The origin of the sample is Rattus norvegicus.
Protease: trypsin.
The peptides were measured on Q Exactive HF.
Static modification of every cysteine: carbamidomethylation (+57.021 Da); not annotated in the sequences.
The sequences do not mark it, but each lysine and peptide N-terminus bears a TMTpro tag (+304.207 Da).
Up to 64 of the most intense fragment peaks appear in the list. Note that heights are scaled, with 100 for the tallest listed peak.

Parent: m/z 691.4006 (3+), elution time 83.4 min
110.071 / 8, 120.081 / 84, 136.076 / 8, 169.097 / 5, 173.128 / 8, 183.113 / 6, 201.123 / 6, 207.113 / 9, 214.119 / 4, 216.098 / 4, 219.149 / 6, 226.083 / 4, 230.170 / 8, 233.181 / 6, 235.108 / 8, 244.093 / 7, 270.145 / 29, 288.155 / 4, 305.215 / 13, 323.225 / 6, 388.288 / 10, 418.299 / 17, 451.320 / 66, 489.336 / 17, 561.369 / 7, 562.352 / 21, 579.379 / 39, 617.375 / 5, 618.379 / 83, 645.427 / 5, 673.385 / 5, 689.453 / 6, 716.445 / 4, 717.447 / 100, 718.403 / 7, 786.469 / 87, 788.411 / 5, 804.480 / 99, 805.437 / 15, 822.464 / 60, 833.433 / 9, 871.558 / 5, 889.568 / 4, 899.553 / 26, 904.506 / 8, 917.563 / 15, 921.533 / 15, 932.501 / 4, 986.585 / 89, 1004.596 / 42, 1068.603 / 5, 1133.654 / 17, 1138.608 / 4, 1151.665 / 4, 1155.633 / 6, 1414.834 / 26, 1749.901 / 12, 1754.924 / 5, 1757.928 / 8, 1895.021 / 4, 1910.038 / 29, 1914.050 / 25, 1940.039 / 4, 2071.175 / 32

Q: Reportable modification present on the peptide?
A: Negative.

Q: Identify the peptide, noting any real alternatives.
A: {"LAEVSISFVNEQK": "99%"}

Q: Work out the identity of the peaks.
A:
| m/z | ion |
|---|---|
| 717.447 | b4 |
| 804.480 | b5 |
| 986.585 | b7-H2O |
| 786.469 | b5-H2O |
| 120.081 | imm(F) |
| 618.379 | b3 |
| 451.320 | y1 |
| 822.464 | y4 |
| 1004.596 | b7 |
| 579.379 | y2 |
| 270.145 | internal SIS-H2O |
| 899.553 | b6-H2O |
| 562.352 | y2-NH3 |
| 489.336 | b2 |
| 418.299 | b1 |
| 1133.654 | b8-H2O |
| 805.437 | y4-NH3 |
| 917.563 | b6 |
| 921.533 | y5 |
| 305.215 | cleaved tag |
| 207.113 | internal SF-CO |
| 235.108 | internal SF |
| 173.128 | internal SI-CO |
| 904.506 | y5-NH3 |
| 561.369 | y2-H2O |
| 244.093 | internal NE |
| 183.113 | internal SI-H2O |
| 1155.633 | y7 |
| 689.453 | a4 |
| 201.123 | internal SI |
| 1068.603 | y6 |
| 216.098 | internal NE-CO |
| 1151.665 | b8 |
| 226.083 | internal NE-H2O |
| 1138.608 | y7-NH3 |
| 214.119 | internal VN |
| 288.155 | internal SIS |
| 889.568 | a6 |

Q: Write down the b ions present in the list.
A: b1, b2, b3, b4, b5, b6, b7 and b8.